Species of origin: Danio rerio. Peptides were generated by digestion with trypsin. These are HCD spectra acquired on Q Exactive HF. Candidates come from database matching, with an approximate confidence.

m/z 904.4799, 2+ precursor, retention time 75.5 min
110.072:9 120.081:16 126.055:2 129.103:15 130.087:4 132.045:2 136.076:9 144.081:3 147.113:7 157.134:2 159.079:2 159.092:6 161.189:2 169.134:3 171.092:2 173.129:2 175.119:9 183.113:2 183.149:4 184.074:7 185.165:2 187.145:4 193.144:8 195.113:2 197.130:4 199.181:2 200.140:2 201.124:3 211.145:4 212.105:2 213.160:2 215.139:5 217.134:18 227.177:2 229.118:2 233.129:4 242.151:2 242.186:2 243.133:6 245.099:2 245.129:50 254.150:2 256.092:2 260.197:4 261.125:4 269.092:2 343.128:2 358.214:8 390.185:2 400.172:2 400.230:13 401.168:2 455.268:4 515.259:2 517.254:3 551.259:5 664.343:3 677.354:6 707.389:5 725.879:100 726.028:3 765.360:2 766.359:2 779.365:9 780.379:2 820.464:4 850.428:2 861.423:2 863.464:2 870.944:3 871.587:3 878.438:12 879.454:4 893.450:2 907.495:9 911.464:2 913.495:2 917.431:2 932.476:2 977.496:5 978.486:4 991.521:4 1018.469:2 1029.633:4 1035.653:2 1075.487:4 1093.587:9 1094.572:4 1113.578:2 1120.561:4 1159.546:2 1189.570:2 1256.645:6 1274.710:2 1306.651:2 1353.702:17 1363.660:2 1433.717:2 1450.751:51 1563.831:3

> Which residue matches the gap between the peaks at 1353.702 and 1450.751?
Between the peaks lies a gap of 97.049, matching proline (P), for which the residue mass is 97.053.

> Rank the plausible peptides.
PFIPPYWSLGFQISR, probability 99%

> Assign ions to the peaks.
175.119 y1
707.389 y6
820.464 y7
907.495 y8
1093.587 y9
1256.645 y10
1353.702 y11
677.354 y11^2
1450.751 y12
725.879 y12^2
1563.831 y13
245.129 b2
358.214 b3
455.268 b4
1433.717 b12
217.134 a2
173.129 internal SL-CO
183.113 internal SL-H2O
183.149 internal IP-CO
195.113 internal PP
201.124 internal SL
211.145 internal IP
233.129 internal PY-CO
242.151 internal QI
261.125 internal PY
120.081 imm F
136.076 imm Y
159.092 imm W

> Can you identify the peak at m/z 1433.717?
m/z 1433.717 is b12: the first 12 residues (PFIPPYWSLGFQ), charge 1+.

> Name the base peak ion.
It is y12^2 at m/z 725.879: the last 12 residues (PPYWSLGFQISR), charge 2+.